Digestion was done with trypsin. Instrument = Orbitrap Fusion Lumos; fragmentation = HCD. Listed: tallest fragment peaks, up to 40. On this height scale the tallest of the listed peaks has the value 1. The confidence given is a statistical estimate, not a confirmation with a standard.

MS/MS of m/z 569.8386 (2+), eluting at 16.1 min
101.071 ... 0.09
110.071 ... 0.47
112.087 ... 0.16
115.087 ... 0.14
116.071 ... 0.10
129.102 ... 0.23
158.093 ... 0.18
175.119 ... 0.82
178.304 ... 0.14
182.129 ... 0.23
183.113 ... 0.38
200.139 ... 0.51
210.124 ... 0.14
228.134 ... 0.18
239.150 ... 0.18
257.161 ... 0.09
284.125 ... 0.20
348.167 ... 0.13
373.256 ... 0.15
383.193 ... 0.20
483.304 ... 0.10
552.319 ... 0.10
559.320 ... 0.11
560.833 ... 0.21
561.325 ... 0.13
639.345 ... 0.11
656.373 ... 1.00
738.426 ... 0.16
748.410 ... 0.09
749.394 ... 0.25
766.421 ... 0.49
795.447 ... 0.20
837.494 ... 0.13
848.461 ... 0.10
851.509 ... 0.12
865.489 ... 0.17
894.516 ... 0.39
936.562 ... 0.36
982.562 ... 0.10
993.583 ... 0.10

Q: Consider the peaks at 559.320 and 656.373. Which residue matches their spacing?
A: Peak-to-peak difference 97.053; matches proline (P), residue mass 97.053.

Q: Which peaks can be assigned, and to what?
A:
- y1, 175.12
- y3, 373.26
- y5, 559.32
- y6, 656.37
- b2, 228.13
- b4, 483.30
- b7, 766.42
- b8, 865.49
- y1-NH3, 158.09
- y2-NH3, 257.16
- y6-NH3, 639.35
- y7-NH3, 795.45
- y8-NH3, 894.52
- y9-NH3, 993.58
- b2-H2O, 210.12
- b7-H2O, 748.41
- b7-NH3, 749.39
- b8-NH3, 848.46
- a1, 101.07
- a2, 200.14
- a7, 738.43
- a8, 837.49
- precursor-H2O²⁺, 560.83
- precursor-NH3²⁺, 561.33
- int. PGE, 284.13
- int. PGEV, 383.19
- imm R-NH3, 112.09

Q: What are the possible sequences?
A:
#1 QVVRPGEVVR [0.99]

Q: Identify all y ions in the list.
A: y1, y3, y5 and y6.